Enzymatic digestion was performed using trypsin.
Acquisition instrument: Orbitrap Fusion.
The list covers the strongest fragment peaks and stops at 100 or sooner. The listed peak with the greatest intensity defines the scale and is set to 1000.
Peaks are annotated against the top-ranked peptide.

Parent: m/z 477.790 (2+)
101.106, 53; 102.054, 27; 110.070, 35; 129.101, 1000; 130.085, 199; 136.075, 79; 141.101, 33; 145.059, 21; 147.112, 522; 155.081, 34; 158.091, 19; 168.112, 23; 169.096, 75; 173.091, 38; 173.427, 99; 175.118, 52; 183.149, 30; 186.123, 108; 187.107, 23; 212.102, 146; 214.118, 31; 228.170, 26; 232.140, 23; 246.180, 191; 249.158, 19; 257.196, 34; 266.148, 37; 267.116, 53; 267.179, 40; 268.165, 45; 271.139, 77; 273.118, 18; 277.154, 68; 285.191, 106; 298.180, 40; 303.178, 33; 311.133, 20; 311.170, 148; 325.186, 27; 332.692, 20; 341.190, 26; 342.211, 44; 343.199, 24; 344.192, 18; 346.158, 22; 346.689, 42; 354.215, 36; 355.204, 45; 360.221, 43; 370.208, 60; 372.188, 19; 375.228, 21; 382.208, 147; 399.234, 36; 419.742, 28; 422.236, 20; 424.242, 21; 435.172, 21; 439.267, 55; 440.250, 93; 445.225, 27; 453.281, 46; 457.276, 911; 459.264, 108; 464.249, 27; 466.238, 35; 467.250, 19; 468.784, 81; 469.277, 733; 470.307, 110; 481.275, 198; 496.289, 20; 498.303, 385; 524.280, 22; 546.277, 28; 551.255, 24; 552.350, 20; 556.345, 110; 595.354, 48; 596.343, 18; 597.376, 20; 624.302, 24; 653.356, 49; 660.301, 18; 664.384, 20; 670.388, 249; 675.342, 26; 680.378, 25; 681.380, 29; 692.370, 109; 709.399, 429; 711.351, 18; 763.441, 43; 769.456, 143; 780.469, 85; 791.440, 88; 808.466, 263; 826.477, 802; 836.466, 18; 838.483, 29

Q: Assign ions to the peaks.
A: 147.112 [y1]; 246.180 [y2]; 360.221 [y3]; 457.276 [y4]; 556.345 [y5]; 670.388 [y6]; 769.456 [y7]; 826.477 [y8]; 186.123 [b2]; 285.191 [b3]; 399.234 [b4]; 498.303 [b5]; 595.354 [b6]; 298.180 [b6^2+]; 709.399 [b7]; 355.204 [b7^2+]; 808.466 [b8]; 129.101 [y1-H2O]; 130.085 [y1-NH3]; 228.170 [y2-H2O]; 342.211 [y3-H2O]; 343.199 [y3-NH3]; 439.267 [y4-H2O]; 440.250 [y4-NH3]; 653.356 [y6-NH3]; 168.112 [b2-H2O]; 169.096 [b2-NH3]; 267.179 [b3-H2O]; 268.165 [b3-NH3]; 382.208 [b4-NH3]; 481.275 [b5-NH3]; 692.370 [b7-NH3]; 346.689 [b7-NH3^2+]; 791.440 [b8-NH3]; 101.106 [a1]; 257.196 [a3]; 470.307 [a5]; 780.469 [a8]; 468.784 [precursor-H2O^2+]; 469.277 [precursor-NH3^2+]; 212.102 [int(PN)]; 214.118 [int(VN)]; 271.139 [int(GVN)]; 311.170 [int(NVP)]; 370.208 [int(GVNV)]

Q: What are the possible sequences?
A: KGVNVPNVK
ID confidence: high, 99%
Close rivals: none

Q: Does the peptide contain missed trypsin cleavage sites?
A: The missed-cleavage count is 1, with no cut after K1.

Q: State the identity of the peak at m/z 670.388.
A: At m/z 670.388 the ion is y6, which denotes the last 6 residues (NVPNVK), charge 1+.

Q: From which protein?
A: Pyruvate kinase (pyk, A0A3E2VB08, Enterocloster citroniae), residues 155 to 163; it is shared, with other genes numbering 2.

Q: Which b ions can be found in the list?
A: b2, b3, b4, b5, b6, b7 and b8.